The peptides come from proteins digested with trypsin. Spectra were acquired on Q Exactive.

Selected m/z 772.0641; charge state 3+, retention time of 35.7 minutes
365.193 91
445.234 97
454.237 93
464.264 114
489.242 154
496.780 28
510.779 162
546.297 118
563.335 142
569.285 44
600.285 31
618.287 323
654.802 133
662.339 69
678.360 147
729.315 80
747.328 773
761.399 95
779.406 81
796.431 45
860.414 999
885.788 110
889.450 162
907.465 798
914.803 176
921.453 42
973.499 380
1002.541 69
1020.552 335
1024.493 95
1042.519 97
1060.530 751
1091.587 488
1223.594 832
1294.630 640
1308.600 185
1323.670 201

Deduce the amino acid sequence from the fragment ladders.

Given a precursor m/z of 772.0641 and a charge of 3+, the neutral mass equals 2313.170 Da.

y ladder, read from the C-terminal end, beginning with water plus a proton (19.018):
y ion 489.242: +470.224 = a stretch that the mass alone does not identify
y ion 618.287: +129.045 = E
y ion 747.328: +129.041 = E
y ion 860.414: +113.086 = L/I
y ion 973.499: +113.085 = L/I
y ion 1060.530: +87.031 = S
y ion 1223.594: +163.064 = Y
y ion 1294.630: +71.036 = A
Gap from the last y ion to MH+: 1019.55 = a stretch that the mass alone does not identify

b series from the N-terminal end, starting value H+ (1.007):
b ion 365.193: +364.186 = a stretch that the mass alone does not identify
b ion 464.264: +99.071 = V
b ion 563.335: +99.071 = V
b ion 678.360: +115.025 = D
b ion 779.406: +101.046 = T
b ion 907.465: +128.059 = Q
b ion 1020.552: +113.087 = L/I
b ion 1091.587: +71.035 = A

Putting the steps together: [364.186]VVDTQLAYSLLEE[470.224]. This is not a full sequence. Each L may be isoleucine.

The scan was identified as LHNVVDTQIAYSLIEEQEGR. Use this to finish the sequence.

364.186 = LHN (calculated 364.186)
470.224 = QEGR (calculated 470.224)
Calculated mass 2313.160 Da; observed 2313.170 Da.

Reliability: confident
Fragment assignments: 365.193 is b3 | 445.234 is b8-H2O(2+) | 454.237 is b8(2+) | 464.264 is b4 | 489.242 is y4 | 510.779 is b9(2+) | 546.297 is b10(2+) | 563.335 is b5 | 618.287 is y5 | 662.339 is b12-H2O(2+) | 678.360 is b6 | 729.315 is y6-H2O | 747.328 is y6 | 761.399 is b7-H2O | 779.406 is b7 | 860.414 is y7 | 889.450 is b8-H2O | 907.465 is b8 | 973.499 is y8 | 1002.541 is b9-H2O | 1020.552 is b9 | 1042.519 is y9-H2O | 1060.530 is y9 | 1091.587 is b10 | 1223.594 is y10 | 1294.630 is y11 | 1323.670 is b12-H2O